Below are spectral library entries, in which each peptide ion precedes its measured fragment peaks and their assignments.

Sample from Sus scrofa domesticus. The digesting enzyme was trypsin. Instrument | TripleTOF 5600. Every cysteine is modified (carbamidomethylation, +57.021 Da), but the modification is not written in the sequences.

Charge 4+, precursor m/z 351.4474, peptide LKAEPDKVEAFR
[120.0781,10] imm. F
[129.1031,9]
[136.0746,3]
[158.1395,4]
[173.0903,3]
[175.1218,7] y1
[185.1269,3]
[197.1161,3] y3++
[198.6326,3]
[207.6438,4]
[213.0952,4]
[221.6376,6] b4++
[228.1326,7]
[233.1661,34]
[242.1912,6]
[261.1582,32] b5-H2O++
[301.1853,13]
[321.1773,9] y8+++
[322.1887,18] y2
[343.2081,44]
[346.9493,20] p-H2O++++
[393.2210,19] y3
[424.9020,4]
[430.5739,18] y11+++
[432.7350,15] y7++
[442.2776,100]
[475.2872,7]
[504.2573,11] y4-H2O
[505.7795,4] b9++
[517.3171,9]
[522.2712,36] y4
[572.3107,4]
[581.2825,3]
[586.2838,3]
[588.3901,9]
[589.3458,57]
[621.3317,30] y5
[654.3430,3] b6
[733.3674,5]
[749.4338,7] y6
[749.4412,7]
[864.4537,10] y7
[961.4857,4]
[961.5127,36] y8
[1072.5280,4] y9-H2O
[1369.6654,2]
ID confidence: 0.99

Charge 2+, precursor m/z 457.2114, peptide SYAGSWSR
[136.0738,5] imm. Y
[160.0726,2]
[178.0893,2]
[185.1669,4]
[207.1089,2]
[213.0937,2]
[213.1580,4]
[223.1078,52] a2
[234.0783,2]
[239.1507,2]
[251.1028,21] b2
[322.1429,5] b3
[384.2296,2]
[407.7608,3]
[413.6968,2] y7++
[435.7948,3]
[448.2241,12]
[459.2874,4]
[489.2323,4]
[520.3150,3]
[535.2661,5] y4
[592.2854,31] y5
[643.3113,3]
[645.3041,5] y6-H2O
[655.4042,2]
[658.4252,3]
[663.3220,100] y6
[664.3475,2]
[684.3941,3]
[701.3492,2]
[701.4219,17]
[714.3326,2]
[729.2650,2]
[788.3325,2]
[814.5133,6]
[903.3562,2]
[912.6916,4]
ID confidence: 0.99